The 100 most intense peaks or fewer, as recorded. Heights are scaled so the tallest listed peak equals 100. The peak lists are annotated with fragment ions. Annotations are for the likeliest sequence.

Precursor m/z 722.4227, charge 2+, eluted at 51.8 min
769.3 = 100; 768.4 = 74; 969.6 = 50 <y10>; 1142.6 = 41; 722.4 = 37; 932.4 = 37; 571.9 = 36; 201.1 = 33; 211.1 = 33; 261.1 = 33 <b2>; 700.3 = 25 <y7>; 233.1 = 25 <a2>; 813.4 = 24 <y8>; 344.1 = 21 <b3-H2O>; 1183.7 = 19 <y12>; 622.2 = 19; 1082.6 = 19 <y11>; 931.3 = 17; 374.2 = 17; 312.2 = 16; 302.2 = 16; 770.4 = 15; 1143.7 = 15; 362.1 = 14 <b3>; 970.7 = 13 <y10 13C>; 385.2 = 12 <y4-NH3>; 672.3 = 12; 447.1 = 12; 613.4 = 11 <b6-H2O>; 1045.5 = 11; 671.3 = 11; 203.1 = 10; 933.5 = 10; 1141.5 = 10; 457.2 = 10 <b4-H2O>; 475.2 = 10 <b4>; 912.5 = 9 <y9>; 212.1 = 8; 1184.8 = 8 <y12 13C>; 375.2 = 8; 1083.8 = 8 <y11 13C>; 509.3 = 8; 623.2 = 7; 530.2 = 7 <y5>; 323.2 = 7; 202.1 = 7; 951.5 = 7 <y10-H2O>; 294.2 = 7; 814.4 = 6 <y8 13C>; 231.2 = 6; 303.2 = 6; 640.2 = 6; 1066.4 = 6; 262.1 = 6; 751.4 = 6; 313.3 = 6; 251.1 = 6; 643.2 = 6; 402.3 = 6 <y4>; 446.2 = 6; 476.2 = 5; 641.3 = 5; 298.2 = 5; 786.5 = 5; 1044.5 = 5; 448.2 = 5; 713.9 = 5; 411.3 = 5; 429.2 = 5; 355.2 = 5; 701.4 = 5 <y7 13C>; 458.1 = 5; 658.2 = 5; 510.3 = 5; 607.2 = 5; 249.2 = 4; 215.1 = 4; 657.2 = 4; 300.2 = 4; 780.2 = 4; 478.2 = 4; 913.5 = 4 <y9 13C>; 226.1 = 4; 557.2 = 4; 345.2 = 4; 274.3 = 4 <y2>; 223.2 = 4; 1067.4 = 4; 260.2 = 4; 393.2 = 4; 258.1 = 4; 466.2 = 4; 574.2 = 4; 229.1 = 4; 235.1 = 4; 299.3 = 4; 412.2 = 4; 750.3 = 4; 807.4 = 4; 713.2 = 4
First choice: M[+15.9949]LTIGVLGLQGAVR - 99%
Modified residues: oxidation on M1; Formula: C63H114N18O18S; Explained intensity: 29%; Cleavages seen: 9 of 13; Source protein: Pyridoxal 5'-phosphate synthase subunit PdxT (pdxT, P37528); Measured neutral mass: 1442.831 Da

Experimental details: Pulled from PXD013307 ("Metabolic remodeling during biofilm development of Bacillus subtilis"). This sample is of Bacillus subtilis subsp. subtilis NCIB 3610 = ATCC 6051 = DSM 10 origin. Conditions of this sample: strain: NCIB 3610; material: pellicle biofilm cells; time: 28 h. Proteins were digested with trypsin. Which fragmentation method? HCD. Fragment tolerance: 0.5 m/z.